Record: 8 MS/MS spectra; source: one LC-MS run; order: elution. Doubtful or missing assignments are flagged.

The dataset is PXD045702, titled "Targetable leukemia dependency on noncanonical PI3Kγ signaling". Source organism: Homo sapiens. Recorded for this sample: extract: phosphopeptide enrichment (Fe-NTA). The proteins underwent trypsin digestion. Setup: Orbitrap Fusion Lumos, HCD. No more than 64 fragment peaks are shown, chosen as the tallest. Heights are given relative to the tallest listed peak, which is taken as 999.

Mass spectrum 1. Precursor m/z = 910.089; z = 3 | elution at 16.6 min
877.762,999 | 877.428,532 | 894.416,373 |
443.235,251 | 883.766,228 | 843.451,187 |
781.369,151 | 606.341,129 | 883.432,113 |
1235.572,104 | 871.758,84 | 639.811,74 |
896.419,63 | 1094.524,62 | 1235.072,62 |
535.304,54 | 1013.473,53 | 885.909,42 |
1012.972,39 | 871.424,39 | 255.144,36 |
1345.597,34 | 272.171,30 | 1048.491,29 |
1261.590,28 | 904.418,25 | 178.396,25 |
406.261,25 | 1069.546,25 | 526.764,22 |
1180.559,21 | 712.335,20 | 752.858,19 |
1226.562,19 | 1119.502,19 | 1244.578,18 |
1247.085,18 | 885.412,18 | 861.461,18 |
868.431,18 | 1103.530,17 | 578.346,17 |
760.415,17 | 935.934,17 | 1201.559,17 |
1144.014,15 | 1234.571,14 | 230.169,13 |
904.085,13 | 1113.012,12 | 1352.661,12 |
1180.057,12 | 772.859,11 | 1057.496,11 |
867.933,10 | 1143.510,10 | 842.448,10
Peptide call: [TMTpro]-TEAPGT[Phospho]PEGPEPERPSPGDGNPR - 99%
Calculated mass: 2727.2462 Da | Share of listed intensity explained: 80% | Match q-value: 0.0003 | From protein: Solute carrier family 12 member 7 (SLC12A7, Q9Y666) | Residues: 25-47 | Organism: Homo sapiens
Ions assigned:
877.762,999 (parent-H3PO4+++ isotope) | 877.428,532 (parent-H3PO4+++) | 894.416,373 (y(17)++) |
443.235,251 (y(4)) | 883.766,228 (unknown) | 843.451,187 (b(6)-H3PO4) |
781.369,151 (y(15)++) | 606.341,129 (b(3)) | 883.432,113 (unknown) |
1235.572,104 (unknown) | 871.758,84 (unknown) | 639.811,74 (y(12)++) |
896.419,63 (y(9)) | 1094.524,62 (b(19)-H3PO4++) | 1235.072,62 (unknown) |
535.304,54 (b(2)) | 1013.473,53 (y(20)-H3PO4++ isotope) | 885.909,42 (y(17)-NH3++) |
1012.972,39 (y(20)-H3PO4++) | 871.424,39 (unknown) | 255.144,36 (y(2)-NH3) |
1345.597,34 (unknown) | 272.171,30 (y(2)) | 1048.491,29 (b(17)-H2O++) |
1261.590,28 (y(12)-NH3) | 904.418,25 (parent-NH3+++) | 178.396,25 (unknown) |
406.261,25 (b(1)) | 1069.546,25 (b(8)-H3PO4) | 526.764,22 (y(10)++) |
1180.559,21 (b(21)-H3PO4++ isotope) | 712.335,20 (y(7)) | 752.858,19 (y(14)++) |
1226.562,19 (unknown) | 1119.502,19 (unknown) | 1244.578,18 (unknown) |
1247.085,18 (unknown) | 885.412,18 (y(17)-H2O++) | 861.461,18 (unknown) |
868.431,18 (b(14)-H3PO4++ isotope) | 1103.530,17 (unknown) | 578.346,17 (a(3)) |
760.415,17 (b(5)) | 935.934,17 (y(18)-H3PO4++) | 1201.559,17 (unknown) |
1144.014,15 (b(19)++ isotope) | 1234.571,14 (unknown) | 230.169,13 (unknown) |
904.085,13 (parent-H2O+++) | 1113.012,12 (y(22)-H3PO4++) | 1352.661,12 (b(11)-H3PO4) |
1180.057,12 (b(21)-H3PO4++) | 772.859,11 (y(15)-NH3++) | 1057.496,11 (b(17)++) |
867.933,10 (b(14)-H3PO4++) | 1143.510,10 (b(19)++) | 842.448,10 (unknown)

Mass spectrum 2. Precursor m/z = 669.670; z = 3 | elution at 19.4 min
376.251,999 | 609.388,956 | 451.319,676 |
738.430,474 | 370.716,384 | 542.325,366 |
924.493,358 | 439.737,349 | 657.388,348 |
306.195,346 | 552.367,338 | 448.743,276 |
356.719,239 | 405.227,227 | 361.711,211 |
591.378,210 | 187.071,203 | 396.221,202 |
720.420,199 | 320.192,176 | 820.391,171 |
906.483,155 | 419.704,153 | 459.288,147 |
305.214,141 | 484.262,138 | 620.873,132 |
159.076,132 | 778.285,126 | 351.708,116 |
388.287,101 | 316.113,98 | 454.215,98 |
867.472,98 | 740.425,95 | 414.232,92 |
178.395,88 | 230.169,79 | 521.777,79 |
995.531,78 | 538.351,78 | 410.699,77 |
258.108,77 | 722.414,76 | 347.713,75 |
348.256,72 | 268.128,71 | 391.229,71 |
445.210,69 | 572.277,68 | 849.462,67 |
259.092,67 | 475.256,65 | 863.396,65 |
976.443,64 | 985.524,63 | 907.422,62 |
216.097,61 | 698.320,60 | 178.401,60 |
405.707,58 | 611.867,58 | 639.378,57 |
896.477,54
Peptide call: [TMTpro]-APS[Phospho]PTSSAGEEGTK[TMTpro] - 99%
Calculated mass: 2005.9855 Da | Share of listed intensity explained: 55% | From protein: Microtubule cross-linking factor 2 (MTCL2, O94964) | Residues: 1539-1552 | Organism: Homo sapiens
Ions assigned:
376.251,999 (b(1)) | 609.388,956 (y(3)) | 451.319,676 (y(1)) |
738.430,474 (y(4)) | 370.716,384 (unknown) | 542.325,366 (b(3)-H3PO4) |
924.493,358 (y(6)) | 439.737,349 (unknown) | 657.388,348 (unknown) |
306.195,346 (unknown) | 552.367,338 (y(2)) | 448.743,276 (unknown) |
356.719,239 (unknown) | 405.227,227 (unknown) | 361.711,211 (unknown) |
591.378,210 (y(3)-H2O) | 187.071,203 (internal GE) | 396.221,202 (unknown) |
720.420,199 (y(4)-H2O) | 320.192,176 (unknown) | 820.391,171 (b(5)-H2O) |
906.483,155 (y(6)-H2O) | 419.704,153 (unknown) | 459.288,147 (unknown) |
305.214,141 (intact tag) | 484.262,138 (unknown) | 620.873,132 (unknown) |
159.076,132 (internal SA) | 778.285,126 (unknown) | 351.708,116 (unknown) |
388.287,101 (unknown) | 316.113,98 (internal GEE) | 454.215,98 (unknown) |
867.472,98 (y(5)) | 740.425,95 (b(5)-H3PO4) | 414.232,92 (unknown) |
178.395,88 (unknown) | 230.169,79 (unknown) | 521.777,79 (unknown) |
995.531,78 (y(7)) | 538.351,78 (unknown) | 410.699,77 (unknown) |
258.108,77 (internal AGE) | 722.414,76 (unknown) | 347.713,75 (unknown) |
348.256,72 (a(1)) | 268.128,71 (unknown) | 391.229,71 (unknown) |
445.210,69 (unknown) | 572.277,68 (unknown) | 849.462,67 (y(5)-H2O) |
259.092,67 (internal EE) | 475.256,65 (unknown) | 863.396,65 (unknown) |
976.443,64 (unknown) | 985.524,63 (b(8)-H3PO4) | 907.422,62 (b(6)-H2O) |
216.097,61 (internal SAG) | 698.320,60 (unknown) | 178.401,60 (unknown) |
405.707,58 (unknown) | 611.867,58 (unknown) | 639.378,57 (b(4)-H3PO4) |
896.477,54 (unknown)

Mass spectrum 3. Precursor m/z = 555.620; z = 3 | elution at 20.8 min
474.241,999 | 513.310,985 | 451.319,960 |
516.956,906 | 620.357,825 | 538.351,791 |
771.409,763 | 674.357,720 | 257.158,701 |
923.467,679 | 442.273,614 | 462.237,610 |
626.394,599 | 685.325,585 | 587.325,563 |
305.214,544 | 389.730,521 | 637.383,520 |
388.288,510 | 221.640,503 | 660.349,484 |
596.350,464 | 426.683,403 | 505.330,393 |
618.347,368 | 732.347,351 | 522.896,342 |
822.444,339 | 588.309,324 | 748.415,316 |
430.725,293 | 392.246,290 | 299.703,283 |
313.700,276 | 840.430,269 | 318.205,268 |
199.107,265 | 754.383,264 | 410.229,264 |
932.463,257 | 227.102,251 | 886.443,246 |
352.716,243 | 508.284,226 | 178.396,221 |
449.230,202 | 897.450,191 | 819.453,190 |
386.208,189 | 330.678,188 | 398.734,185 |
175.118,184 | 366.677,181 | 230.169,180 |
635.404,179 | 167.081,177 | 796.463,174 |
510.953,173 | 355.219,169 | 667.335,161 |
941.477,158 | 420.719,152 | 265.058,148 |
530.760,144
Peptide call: [TMTpro]-HALTS[Phospho]PSLGGQGR - 90% or [TMTpro]-HALT[Phospho]SPSLGGQGR - 5%
Same sequence; the site is what is uncertain.
Calculated mass: 1663.8368 Da | Share of listed intensity explained: 37% | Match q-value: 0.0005 | From protein: Protein Smaug homolog 2 (SAMD4B, Q5PRF9) | Residues: 603-615 | Organism: Homo sapiens
Ions assigned (top candidate):
474.241,999 (y(5)) | 513.310,985 (b(2)) | 451.319,960 (unknown) |
516.956,906 (unknown) | 620.357,825 (unknown) | 538.351,791 (unknown) |
771.409,763 (y(8)) | 674.357,720 (y(7)) | 257.158,701 (b(2)++) |
923.467,679 (unknown) | 442.273,614 (b(1)) | 462.237,610 (unknown) |
626.394,599 (b(3)) | 685.325,585 (unknown) | 587.325,563 (y(6)) |
305.214,544 (intact tag) | 389.730,521 (unknown) | 637.383,520 (unknown) |
388.288,510 (unknown) | 221.640,503 (b(1)++) | 660.349,484 (unknown) |
596.350,464 (unknown) | 426.683,403 (unknown) | 505.330,393 (unknown) |
618.347,368 (unknown) | 732.347,351 (unknown) | 522.896,342 (unknown) |
822.444,339 (unknown) | 588.309,324 (unknown) | 748.415,316 (unknown) |
430.725,293 (unknown) | 392.246,290 (unknown) | 299.703,283 (unknown) |
313.700,276 (b(3)++) | 840.430,269 (y(9)-H3PO4) | 318.205,268 (unknown) |
199.107,265 (unknown) | 754.383,264 (y(8)-NH3) | 410.229,264 (unknown) |
932.463,257 (unknown) | 227.102,251 (unknown) | 886.443,246 (unknown) |
352.716,243 (unknown) | 508.284,226 (unknown) | 178.396,221 (unknown) |
449.230,202 (unknown) | 897.450,191 (unknown) | 819.453,190 (unknown) |
386.208,189 (y(8)++) | 330.678,188 (unknown) | 398.734,185 (b(5)-H3PO4++) |
175.118,184 (y(1)) | 366.677,181 (unknown) | 230.169,180 (unknown) |
635.404,179 (unknown) | 167.081,177 (unknown) | 796.463,174 (b(5)-H3PO4) |
510.953,173 (unknown) | 355.219,169 (b(4)-H2O++) | 667.335,161 (unknown) |
941.477,158 (y(10)-H3PO4) | 420.719,152 (y(9)-H3PO4++) | 265.058,148 (unknown) |
530.760,144 (b(7)-H2O++)

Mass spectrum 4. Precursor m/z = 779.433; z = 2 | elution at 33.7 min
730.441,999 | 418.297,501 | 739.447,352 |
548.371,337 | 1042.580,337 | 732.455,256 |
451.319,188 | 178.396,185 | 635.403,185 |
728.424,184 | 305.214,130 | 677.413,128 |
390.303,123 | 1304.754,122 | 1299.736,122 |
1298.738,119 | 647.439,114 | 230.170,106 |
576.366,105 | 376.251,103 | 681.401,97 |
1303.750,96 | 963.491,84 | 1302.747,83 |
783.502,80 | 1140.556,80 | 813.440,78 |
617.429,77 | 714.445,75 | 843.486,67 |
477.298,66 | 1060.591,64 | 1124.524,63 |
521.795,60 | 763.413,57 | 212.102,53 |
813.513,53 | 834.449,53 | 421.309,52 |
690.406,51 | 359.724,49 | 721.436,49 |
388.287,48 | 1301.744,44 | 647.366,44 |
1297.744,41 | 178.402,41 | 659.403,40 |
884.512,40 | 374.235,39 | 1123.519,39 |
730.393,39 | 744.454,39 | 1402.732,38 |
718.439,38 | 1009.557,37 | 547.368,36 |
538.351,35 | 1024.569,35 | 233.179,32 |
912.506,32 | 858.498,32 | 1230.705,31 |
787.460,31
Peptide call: [TMTpro]-LPSGS[Phospho]PSPK[TMTpro] - 99%
Calculated mass: 1556.8461 Da | Share of listed intensity explained: 51% | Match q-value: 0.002 | From protein: Ubiquitin carboxyl-terminal hydrolase 36 (USP36, Q9P275) | Residues: 509-517 | Organism: Homo sapiens
Ions assigned:
730.441,999 (parent-H3PO4++) | 418.297,501 (b(1)) | 739.447,352 (unknown) |
548.371,337 (y(2)) | 1042.580,337 (y(8)-H3PO4) | 732.455,256 (y(4)) |
451.319,188 (y(1)) | 178.396,185 (unknown) | 635.403,185 (y(3)) |
728.424,184 (b(5)-H3PO4) | 305.214,130 (intact tag) | 677.413,128 (unknown) |
390.303,123 (a(1)) | 1304.754,122 (unknown) | 1299.736,122 (unknown) |
1298.738,119 (unknown) | 647.439,114 (unknown) | 230.170,106 (unknown) |
576.366,105 (unknown) | 376.251,103 (unknown) | 681.401,97 (unknown) |
1303.750,96 (unknown) | 963.491,84 (unknown) | 1302.747,83 (unknown) |
783.502,80 (unknown) | 1140.556,80 (y(8)) | 813.440,78 (unknown) |
617.429,77 (unknown) | 714.445,75 (y(4)-H2O) | 843.486,67 (unknown) |
477.298,66 (unknown) | 1060.591,64 (unknown) | 1124.524,63 (unknown) |
521.795,60 (y(8)-H3PO4++) | 763.413,57 (unknown) | 212.102,53 (unknown) |
813.513,53 (unknown) | 834.449,53 (unknown) | 421.309,52 (unknown) |
690.406,51 (unknown) | 359.724,49 (unknown) | 721.436,49 (unknown) |
388.287,48 (unknown) | 1301.744,44 (unknown) | 647.366,44 (unknown) |
1297.744,41 (unknown) | 178.402,41 (unknown) | 659.403,40 (b(4)) |
884.512,40 (unknown) | 374.235,39 (unknown) | 1123.519,39 (unknown) |
730.393,39 (unknown) | 744.454,39 (unknown) | 1402.732,38 (unknown) |
718.439,38 (unknown) | 1009.557,37 (b(8)-H3PO4) | 547.368,36 (unknown) |
538.351,35 (unknown) | 1024.569,35 (unknown) | 233.179,32 (unknown) |
912.506,32 (b(7)-H3PO4) | 858.498,32 (y(6)-H3PO4) | 1230.705,31 (unknown) |
787.460,31 (unknown)

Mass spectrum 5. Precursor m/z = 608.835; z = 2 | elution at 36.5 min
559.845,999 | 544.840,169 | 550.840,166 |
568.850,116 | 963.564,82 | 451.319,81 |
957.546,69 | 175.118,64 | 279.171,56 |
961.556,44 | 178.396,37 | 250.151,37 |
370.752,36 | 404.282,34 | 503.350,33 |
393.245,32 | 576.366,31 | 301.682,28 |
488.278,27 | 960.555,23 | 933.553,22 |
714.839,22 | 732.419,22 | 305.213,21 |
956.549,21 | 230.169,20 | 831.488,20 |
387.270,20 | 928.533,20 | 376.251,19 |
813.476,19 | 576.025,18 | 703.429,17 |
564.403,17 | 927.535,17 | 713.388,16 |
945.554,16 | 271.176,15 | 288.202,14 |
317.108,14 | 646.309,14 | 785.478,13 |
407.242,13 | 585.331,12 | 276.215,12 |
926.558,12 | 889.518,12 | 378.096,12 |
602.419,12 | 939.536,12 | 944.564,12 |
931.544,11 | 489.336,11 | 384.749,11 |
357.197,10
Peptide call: [TMTpro]-ALSS[Phospho]SVIR - 55% or [TMTpro]-ALSSS[Phospho]VIR - 40%
Same sequence; the site is what is uncertain.
From protein: Neuroguidin (NGDN, Q8NEJ9) | Residues: 200-207 | Organism: Homo sapiens
Ions assigned (top candidate):
559.845,999 (parent-H3PO4++) | 544.840,169 (unknown) | 550.840,166 (unknown) |
568.850,116 (unknown) | 963.564,82 (unknown) | 451.319,81 (unknown) |
957.546,69 (unknown) | 175.118,64 (y(1)) | 279.171,56 (unknown) |
961.556,44 (unknown) | 178.396,37 (unknown) | 250.151,37 (unknown) |
370.752,36 (unknown) | 404.282,34 (unknown) | 503.350,33 (unknown) |
393.245,32 (unknown) | 576.366,31 (b(3)) | 301.682,28 (unknown) |
488.278,27 (unknown) | 960.555,23 (unknown) | 933.553,22 (unknown) |
714.839,22 (unknown) | 732.419,22 (b(5)-H3PO4) | 305.213,21 (intact tag) |
956.549,21 (unknown) | 230.169,20 (unknown) | 831.488,20 (b(6)-H3PO4) |
387.270,20 (y(3)) | 928.533,20 (unknown) | 376.251,19 (b(1)) |
813.476,19 (unknown) | 576.025,18 (unknown) | 703.429,17 (unknown) |
564.403,17 (unknown) | 927.535,17 (unknown) | 713.388,16 (unknown) |
945.554,16 (unknown) | 271.176,15 (y(2)-NH3) | 288.202,14 (y(2)) |
317.108,14 (unknown) | 646.309,14 (unknown) | 785.478,13 (unknown) |
407.242,13 (unknown) | 585.331,12 (unknown) | 276.215,12 (unknown) |
926.558,12 (unknown) | 889.518,12 (unknown) | 378.096,12 (unknown) |
602.419,12 (unknown) | 939.536,12 (unknown) | 944.564,12 (b(7)-H3PO4) |
931.544,11 (unknown) | 489.336,11 (b(2)) | 384.749,11 (unknown) |
357.197,10 (unknown)

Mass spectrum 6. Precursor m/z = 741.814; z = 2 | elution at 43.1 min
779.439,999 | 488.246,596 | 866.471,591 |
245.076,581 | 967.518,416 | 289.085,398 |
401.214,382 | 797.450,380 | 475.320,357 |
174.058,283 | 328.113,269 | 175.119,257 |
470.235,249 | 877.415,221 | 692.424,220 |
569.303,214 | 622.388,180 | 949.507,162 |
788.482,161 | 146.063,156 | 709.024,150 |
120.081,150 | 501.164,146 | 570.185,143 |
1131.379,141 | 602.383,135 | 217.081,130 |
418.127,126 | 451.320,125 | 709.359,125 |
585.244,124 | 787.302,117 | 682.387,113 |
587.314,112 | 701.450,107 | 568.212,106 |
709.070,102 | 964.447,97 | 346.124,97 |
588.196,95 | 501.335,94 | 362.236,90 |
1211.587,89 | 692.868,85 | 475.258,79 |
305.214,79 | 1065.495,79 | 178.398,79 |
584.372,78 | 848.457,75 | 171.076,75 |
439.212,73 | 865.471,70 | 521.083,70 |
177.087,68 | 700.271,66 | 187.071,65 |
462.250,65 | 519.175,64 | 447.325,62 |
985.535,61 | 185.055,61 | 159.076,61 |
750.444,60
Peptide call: [Acetyl]-MDETSPLVS[Phospho]PER - 99%
Calculated mass: 1481.6109 Da | Share of listed intensity explained: 55% | From protein: Phosphatidylinositol 4-kinase type 2-alpha (PI4K2A, Q9BTU6) | Residues: 1-12 | Organism: Homo sapiens
Ions assigned:
779.439,999 (y(7)-H3PO4) | 488.246,596 (unknown) | 866.471,591 (y(8)-H3PO4) |
245.076,581 (internal DE) | 967.518,416 (y(9)-H3PO4) | 289.085,398 (b(2)) |
401.214,382 (y(3)) | 797.450,380 (unknown) | 475.320,357 (unknown) |
174.058,283 (b(1)) | 328.113,269 (internal DET-H2O) | 175.119,257 (y(1)) |
470.235,249 (y(4)-H3PO4) | 877.415,221 (y(7)) | 692.424,220 (unknown) |
569.303,214 (y(5)-H3PO4) | 622.388,180 (unknown) | 949.507,162 (unknown) |
788.482,161 (unknown) | 146.063,156 (a(1)) | 709.024,150 (unknown) |
120.081,150 (unknown) | 501.164,146 (b(4)-H2O) | 570.185,143 (unknown) |
1131.379,141 (unknown) | 602.383,135 (unknown) | 217.081,130 (internal DE-CO) |
418.127,126 (b(3)) | 451.320,125 (unknown) | 709.359,125 (unknown) |
585.244,124 (unknown) | 787.302,117 (unknown) | 682.387,113 (y(6)-H3PO4) |
587.314,112 (unknown) | 701.450,107 (unknown) | 568.212,106 (y(4)) |
709.070,102 (unknown) | 964.447,97 (y(8)) | 346.124,97 (internal DET) |
588.196,95 (b(5)-H2O) | 501.335,94 (unknown) | 362.236,90 (unknown) |
1211.587,89 (y(11)-H3PO4) | 692.868,85 (unknown) | 475.258,79 (unknown) |
305.214,79 (unknown) | 1065.495,79 (y(9)) | 178.398,79 (unknown) |
584.372,78 (unknown) | 848.457,75 (unknown) | 171.076,75 (unknown) |
439.212,73 (y(7)++) | 865.471,70 (unknown) | 521.083,70 (unknown) |
177.087,68 (unknown) | 700.271,66 (unknown) | 187.071,65 (unknown) |
462.250,65 (unknown) | 519.175,64 (b(4)) | 447.325,62 (unknown) |
985.535,61 (unknown) | 185.055,61 (unknown) | 159.076,61 (unknown) |
750.444,60 (unknown)

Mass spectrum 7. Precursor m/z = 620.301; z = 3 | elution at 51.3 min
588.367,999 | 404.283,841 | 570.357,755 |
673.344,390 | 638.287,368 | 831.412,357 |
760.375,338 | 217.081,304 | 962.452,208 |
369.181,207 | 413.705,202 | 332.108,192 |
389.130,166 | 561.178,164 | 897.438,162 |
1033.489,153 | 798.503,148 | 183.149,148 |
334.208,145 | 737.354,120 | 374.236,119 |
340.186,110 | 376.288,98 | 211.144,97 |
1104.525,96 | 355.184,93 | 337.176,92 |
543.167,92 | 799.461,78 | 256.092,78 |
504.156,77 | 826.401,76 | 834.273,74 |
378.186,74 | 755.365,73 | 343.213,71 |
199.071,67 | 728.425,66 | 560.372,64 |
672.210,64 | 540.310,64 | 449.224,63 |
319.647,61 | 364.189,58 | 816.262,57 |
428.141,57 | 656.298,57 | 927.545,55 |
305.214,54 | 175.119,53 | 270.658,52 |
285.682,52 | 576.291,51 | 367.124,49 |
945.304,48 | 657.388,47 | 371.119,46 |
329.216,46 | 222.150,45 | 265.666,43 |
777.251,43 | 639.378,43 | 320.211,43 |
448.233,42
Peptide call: [TMTpro]-S[Phospho]PSVAAMASPQLC[Carbamidomethyl]R - 99%
Calculated mass: 1857.8803 Da | Share of listed intensity explained: 31% | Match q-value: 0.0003 | From protein: Isoform 2 of 3-mercaptopyruvate sulfurtransferase (MPST, P25325-2) | Residues: 15-28 | Organism: Homo sapiens
Ions assigned:
588.367,999 (unknown) | 404.283,841 (unknown) | 570.357,755 (unknown) |
673.344,390 (y(5)) | 638.287,368 (b(3)-H2O) | 831.412,357 (y(7)) |
760.375,338 (y(6)) | 217.081,304 (unknown) | 962.452,208 (y(8)) |
369.181,207 (unknown) | 413.705,202 (unknown) | 332.108,192 (unknown) |
389.130,166 (unknown) | 561.178,164 (unknown) | 897.438,162 (b(6)) |
1033.489,153 (y(9)) | 798.503,148 (unknown) | 183.149,148 (unknown) |
334.208,145 (unknown) | 737.354,120 (b(4)-H2O) | 374.236,119 (unknown) |
340.186,110 (unknown) | 376.288,98 (unknown) | 211.144,97 (unknown) |
1104.525,96 (y(10)) | 355.184,93 (unknown) | 337.176,92 (y(5)++) |
543.167,92 (unknown) | 799.461,78 (b(6)-H3PO4) | 256.092,78 (unknown) |
504.156,77 (unknown) | 826.401,76 (b(5)) | 834.273,74 (unknown) |
378.186,74 (unknown) | 755.365,73 (b(4)) | 343.213,71 (unknown) |
199.071,67 (unknown) | 728.425,66 (b(5)-H3PO4) | 560.372,64 (unknown) |
672.210,64 (unknown) | 540.310,64 (unknown) | 449.224,63 (unknown) |
319.647,61 (unknown) | 364.189,58 (unknown) | 816.262,57 (unknown) |
428.141,57 (unknown) | 656.298,57 (b(3)) | 927.545,55 (unknown) |
305.214,54 (intact tag) | 175.119,53 (y(1)) | 270.658,52 (unknown) |
285.682,52 (unknown) | 576.291,51 (y(4)) | 367.124,49 (unknown) |
945.304,48 (unknown) | 657.388,47 (b(4)-H3PO4) | 371.119,46 (unknown) |
329.216,46 (unknown) | 222.150,45 (unknown) | 265.666,43 (unknown) |
777.251,43 (unknown) | 639.378,43 (unknown) | 320.211,43 (unknown) |
448.233,42 (y(3))

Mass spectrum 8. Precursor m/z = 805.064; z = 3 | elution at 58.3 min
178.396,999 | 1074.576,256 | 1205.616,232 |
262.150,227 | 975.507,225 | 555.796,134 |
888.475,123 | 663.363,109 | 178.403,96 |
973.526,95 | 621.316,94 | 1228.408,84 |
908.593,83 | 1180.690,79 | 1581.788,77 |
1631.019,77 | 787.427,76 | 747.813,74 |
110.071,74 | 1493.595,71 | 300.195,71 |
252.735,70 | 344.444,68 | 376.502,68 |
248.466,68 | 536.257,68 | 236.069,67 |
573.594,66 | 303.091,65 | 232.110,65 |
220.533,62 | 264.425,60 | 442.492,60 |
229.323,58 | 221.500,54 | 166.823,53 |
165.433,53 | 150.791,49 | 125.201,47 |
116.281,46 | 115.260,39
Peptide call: [TMTpro]-S[Phospho]TSTPNVHMVSTTLPVDSR - 35% or [TMTpro]-STST[Phospho]PNVHMVSTTLPVDSR - 25% or [TMTpro]-STS[Phospho]TPNVHMVSTTLPVDSR - 20% or [TMTpro]-ST[Phospho]STPNVHMVSTTLPVDSR - 10%
Same sequence; the site is what is uncertain.
From protein: RAF proto-oncogene serine/threonine-protein kinase (RAF1, P04049) | Residues: 257-275 | Organism: Homo sapiens
Ions assigned (top candidate):
178.396,999 (unknown) | 1074.576,256 (y(10)) | 1205.616,232 (y(11)) |
262.150,227 (y(2)) | 975.507,225 (y(9)) | 555.796,134 (b(8)-H3PO4++) |
888.475,123 (y(8)) | 663.363,109 (b(4)-H3PO4) | 178.403,96 (unknown) |
973.526,95 (b(7)-H3PO4) | 621.316,94 (b(9)-H3PO4++) | 1228.408,84 (unknown) |
908.593,83 (unknown) | 1180.690,79 (unknown) | 1581.788,77 (unknown) |
1631.019,77 (unknown) | 787.427,76 (y(7)) | 747.813,74 (unknown) |
110.071,74 (immonium H) | 1493.595,71 (unknown) | 300.195,71 (unknown) |
252.735,70 (unknown) | 344.444,68 (unknown) | 376.502,68 (unknown) |
248.466,68 (unknown) | 536.257,68 (unknown) | 236.069,67 (unknown) |
573.594,66 (unknown) | 303.091,65 (unknown) | 232.110,65 (unknown) |
220.533,62 (unknown) | 264.425,60 (unknown) | 442.492,60 (unknown) |
229.323,58 (unknown) | 221.500,54 (unknown) | 166.823,53 (unknown) |
165.433,53 (unknown) | 150.791,49 (unknown) | 125.201,47 (unknown) |
116.281,46 (unknown) | 115.260,39 (unknown)